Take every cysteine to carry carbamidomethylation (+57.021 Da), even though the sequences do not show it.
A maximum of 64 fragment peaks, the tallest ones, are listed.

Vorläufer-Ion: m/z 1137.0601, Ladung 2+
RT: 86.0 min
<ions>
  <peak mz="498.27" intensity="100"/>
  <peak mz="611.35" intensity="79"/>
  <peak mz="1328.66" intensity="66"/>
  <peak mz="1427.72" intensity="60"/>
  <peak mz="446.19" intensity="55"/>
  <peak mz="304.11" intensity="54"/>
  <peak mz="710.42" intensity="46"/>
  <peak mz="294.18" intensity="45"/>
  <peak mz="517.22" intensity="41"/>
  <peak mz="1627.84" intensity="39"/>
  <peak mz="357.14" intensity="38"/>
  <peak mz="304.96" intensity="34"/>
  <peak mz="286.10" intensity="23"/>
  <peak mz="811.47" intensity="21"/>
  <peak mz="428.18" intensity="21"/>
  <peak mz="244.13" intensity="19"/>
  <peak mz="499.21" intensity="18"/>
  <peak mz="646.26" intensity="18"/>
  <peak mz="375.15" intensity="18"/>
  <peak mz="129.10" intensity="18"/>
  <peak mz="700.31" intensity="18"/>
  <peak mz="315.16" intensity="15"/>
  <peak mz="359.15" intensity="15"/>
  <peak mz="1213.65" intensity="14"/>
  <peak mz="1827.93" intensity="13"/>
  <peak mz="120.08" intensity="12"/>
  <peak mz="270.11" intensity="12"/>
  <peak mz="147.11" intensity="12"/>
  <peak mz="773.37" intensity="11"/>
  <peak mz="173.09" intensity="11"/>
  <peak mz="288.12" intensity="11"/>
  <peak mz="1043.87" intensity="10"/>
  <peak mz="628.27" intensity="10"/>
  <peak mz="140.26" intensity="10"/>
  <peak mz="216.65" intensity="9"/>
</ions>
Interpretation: SDTAAAESLVDSSEVTVIGFFK, high, 99%
Modified residues: none
Elemental formula: C100H157N23O37
Monoisotopic mass: 2272.1111 Da
Mass error: -2.4 ppm
Intensity explained: 90%
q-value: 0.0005
From protein: Protein disulfide-isomerase (P4hb, P09103)
Taxon: Mus musculus
Neutral mass: 2272.106 Da
Cleavage: one end was not made by the enzyme
Fragment annotation:
* 147.11 = y1
* 294.18 = y2
* 498.27 = y4
* 611.35 = y5
* 710.42 = y6
* 811.47 = y7
* 1213.65 = y11
* 1328.66 = y12
* 1427.72 = y13
* 1627.84 = y15
* 1827.93 = y17
* 304.11 = b3
* 375.15 = b4
* 446.19 = b5
* 517.22 = b6
* 646.26 = b7
* 129.10 = y1-H2O
* 286.10 = b3-H2O
* 357.14 = b4-H2O
* 428.18 = b5-H2O
* 499.21 = b6-H2O
* 173.09 = internal-TA
* 244.13 = internal-TAA
* 270.11 = internal-DTA-H2O
* 288.12 = internal-DTA
* 315.16 = internal-TAAA
* 359.15 = internal-DTAA
* 120.08 = imm F

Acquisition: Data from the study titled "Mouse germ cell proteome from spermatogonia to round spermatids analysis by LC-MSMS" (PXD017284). Sample species: Mus musculus. The sample: material: male germ cells; fraction: fraction 2. The sample was digested using trypsin. For these measurements the instrument was Q Exactive HF and fragmentation was done by HCD.